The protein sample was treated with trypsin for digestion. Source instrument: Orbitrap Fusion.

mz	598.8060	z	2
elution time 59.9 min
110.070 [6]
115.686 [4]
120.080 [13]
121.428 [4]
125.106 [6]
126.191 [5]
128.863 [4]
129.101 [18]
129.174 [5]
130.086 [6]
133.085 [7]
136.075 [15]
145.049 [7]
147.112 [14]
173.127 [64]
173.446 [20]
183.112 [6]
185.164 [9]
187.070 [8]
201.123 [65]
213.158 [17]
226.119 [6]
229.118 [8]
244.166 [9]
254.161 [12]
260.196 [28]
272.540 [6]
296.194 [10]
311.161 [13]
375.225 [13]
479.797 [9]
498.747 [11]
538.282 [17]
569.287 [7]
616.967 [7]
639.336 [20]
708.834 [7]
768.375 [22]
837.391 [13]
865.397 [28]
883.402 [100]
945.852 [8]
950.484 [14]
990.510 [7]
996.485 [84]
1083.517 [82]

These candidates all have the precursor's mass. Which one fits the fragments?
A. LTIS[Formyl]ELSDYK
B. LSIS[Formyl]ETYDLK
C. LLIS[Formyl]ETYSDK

B
Looking at matched b and y ions, we get 2 for A, 11 for B and 2 for C.

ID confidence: strong
Marked peaks:
mz,ion
129.101,y1-H2O
130.086,y1-NH3
136.075,imm(Y)
147.112,y1
173.127,a2
183.112,b2-H2O
201.123,b2
229.118,internal IS[Formyl]
260.196,y2
296.194,b3-H2O
311.161,y5-H2O²⁺
375.225,y3
498.747,y8²⁺
538.282,y4
639.336,y5
768.375,y6
865.397,y7-H2O
883.402,y7
996.485,y8
1083.517,y9